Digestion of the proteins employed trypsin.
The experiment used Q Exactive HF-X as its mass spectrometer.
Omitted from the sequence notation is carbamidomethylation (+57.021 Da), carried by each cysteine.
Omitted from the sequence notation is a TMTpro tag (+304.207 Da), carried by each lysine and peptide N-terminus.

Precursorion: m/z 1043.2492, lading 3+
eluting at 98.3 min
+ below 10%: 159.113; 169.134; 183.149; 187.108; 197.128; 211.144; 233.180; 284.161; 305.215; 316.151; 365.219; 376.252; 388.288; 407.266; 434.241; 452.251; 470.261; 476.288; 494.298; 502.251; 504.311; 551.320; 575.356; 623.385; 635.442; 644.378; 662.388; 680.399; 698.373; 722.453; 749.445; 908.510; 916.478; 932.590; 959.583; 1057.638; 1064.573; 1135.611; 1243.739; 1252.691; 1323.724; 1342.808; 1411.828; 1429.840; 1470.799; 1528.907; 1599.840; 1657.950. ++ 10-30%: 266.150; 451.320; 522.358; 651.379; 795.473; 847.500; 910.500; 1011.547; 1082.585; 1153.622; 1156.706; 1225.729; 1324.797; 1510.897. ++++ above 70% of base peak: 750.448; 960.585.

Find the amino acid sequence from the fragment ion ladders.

From precursor m/z 1043.2492 and charge 3+, the neutral mass comes to 3126.726 Da.

y series, C-terminal end first, starting from the mass of water plus a proton (19.018):
y1 451.320: +432.302 = K(+304.21)
y2 522.358: +71.038 = A
y3 635.442: +113.084 = L/I
y4 795.473: +160.031 = C(+57.02)
y5 910.500: +115.027 = D
y6 1011.547: +101.047 = T
y7 1082.585: +71.038 = A
y8 1153.622: +71.037 = A
y9 1252.691: +99.069 = V
y10 1323.724: +71.033 = A
y11 1470.799: +147.075 = F
y12 1599.840: +129.041 = E
The last y ion falls 1527.89 short of MH+, which corresponds to a gap (residues unknown)

Start at 1.007 (a proton) and follow the b series from the N-terminus:
b1 376.252: +375.245 = A with the terminal +304.21
b2 504.311: +128.059 = Q
b3 651.379: +147.068 = F
b4 750.448: +99.069 = V
b5 847.500: +97.052 = P
b6 960.585: +113.085 = L/I
b7 1057.638: +97.053 = P
b8 1156.706: +99.068 = V
b9 1243.739: +87.033 = S
b10 1342.808: +99.069 = V
b11 1429.840: +87.032 = S
b12 1528.907: +99.067 = V
b13 1657.950: +129.043 = E

The matching sequence is AQFVPLPVSVSVEFAVAATDCIAK, which has a calculated mass of 3126.728 Da. The mass differences alone cannot distinguish L from I.

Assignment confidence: 99%
Fragment matches: 750.448 is b4, 960.585 is b6, 522.358 is y2, 451.320 is y1, 1156.706 is b8, 1082.585 is y7, 651.379 is b3, 1011.547 is y6, 1153.622 is y8, 1324.797 is b10-H2O, 795.473 is y4, 266.150 is internal PVS-H2O, 910.500 is y5, 1510.897 is b12-H2O, 847.500 is b5, 1225.729 is b9-H2O, 1411.828 is b11-H2O, 1243.739 is b9, 407.266 is internal VPLP, 1429.840 is b11, 635.442 is y3, 1342.808 is b10, 1252.691 is y9, 1057.638 is b7, 504.311 is b2, 284.161 is internal PVS, 722.453 is a4, 1657.950 is b13, 169.134 is internal VP-CO, 376.252 is b1, 1064.573 is y7-H2O, 932.590 is a6, 1135.611 is y8-H2O, 197.128 is internal VP, 316.151 is internal SVE, 1323.724 is y10, 494.298 is internal PLPVS, 187.108 is internal VS, 470.261 is internal PVSVS, 305.215 is whole tag, 211.144 is internal PL, 623.385 is a3, 1470.799 is y11, 159.113 is internal VS-CO, 1528.907 is b12, 1599.840 is y12, 183.149 is internal PL-CO